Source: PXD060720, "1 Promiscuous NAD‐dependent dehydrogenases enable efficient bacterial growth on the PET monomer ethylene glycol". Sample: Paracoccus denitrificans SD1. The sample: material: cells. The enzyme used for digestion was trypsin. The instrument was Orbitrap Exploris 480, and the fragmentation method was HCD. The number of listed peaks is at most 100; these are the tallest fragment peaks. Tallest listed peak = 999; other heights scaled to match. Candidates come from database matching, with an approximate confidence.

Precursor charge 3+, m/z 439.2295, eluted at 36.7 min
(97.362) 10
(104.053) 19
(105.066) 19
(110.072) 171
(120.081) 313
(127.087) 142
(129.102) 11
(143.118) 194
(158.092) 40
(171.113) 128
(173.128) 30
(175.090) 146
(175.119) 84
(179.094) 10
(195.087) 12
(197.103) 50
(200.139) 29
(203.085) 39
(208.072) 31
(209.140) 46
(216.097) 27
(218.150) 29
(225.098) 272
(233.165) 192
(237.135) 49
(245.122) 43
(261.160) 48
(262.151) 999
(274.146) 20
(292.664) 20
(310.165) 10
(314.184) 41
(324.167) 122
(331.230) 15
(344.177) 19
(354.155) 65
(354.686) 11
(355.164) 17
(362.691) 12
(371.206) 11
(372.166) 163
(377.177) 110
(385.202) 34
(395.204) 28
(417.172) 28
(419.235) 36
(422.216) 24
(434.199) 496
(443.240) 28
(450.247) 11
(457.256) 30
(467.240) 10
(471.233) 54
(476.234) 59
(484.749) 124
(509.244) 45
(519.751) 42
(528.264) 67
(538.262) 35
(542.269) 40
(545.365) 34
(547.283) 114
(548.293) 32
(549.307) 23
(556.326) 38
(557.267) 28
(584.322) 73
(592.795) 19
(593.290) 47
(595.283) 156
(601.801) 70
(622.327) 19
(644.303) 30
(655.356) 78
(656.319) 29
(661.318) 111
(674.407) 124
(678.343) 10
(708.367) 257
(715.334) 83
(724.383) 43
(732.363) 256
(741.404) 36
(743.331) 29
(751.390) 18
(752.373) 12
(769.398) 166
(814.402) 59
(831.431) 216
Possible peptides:
* LFSHVANLGDSR (confidence 0.99)
Modifications: none
Intensity explained: 75%
Organism: Paracoccus denitrificans
Neutral mass: 1314.667 Da
Fragment annotation: y2 (262.151) | y4 (434.199) | imm. F (120.081) | int(SH) (225.098) | y7 (732.363) | y8 (831.431) | int(VA-CO) (143.118) | a2 (233.165) | imm. H (110.072) | b7 (769.398) | int(FSH) (372.166) | int(VA) (171.113) | y9++ (484.749) | int(SHV) (324.167) | y5 (547.283) | y3 (377.177) | y1 (175.119) | y7-NH3 (715.334) | b6 (655.356) | b5 (584.322) | y11++ (601.801) | y10++ (528.264) | int(FSH-H2O) (354.155) | y9-NH3++ (476.234) | y8-NH3 (814.402) | int(FSHV) (471.233) | int(SH-CO) (197.103) | int(HV) (237.135) | b2 (261.160) | y11-NH3++ (593.290) | int(HV-CO) (209.140) | y2-NH3 (245.122) | y10-NH3++ (519.751) | y1-NH3 (158.092) | a5 (556.326) | a7 (741.404) | b7++ (385.202) | y6-NH3 (644.303) | int(SHVA) (395.204) | y4-NH3 (417.172) | int(HVAN) (422.216) | b5++ (292.664) | y5++ (274.146) | y11-H2O++ (592.795) | b7-H2O (751.390) | b7-NH3 (752.373) | b4-H2O (467.240)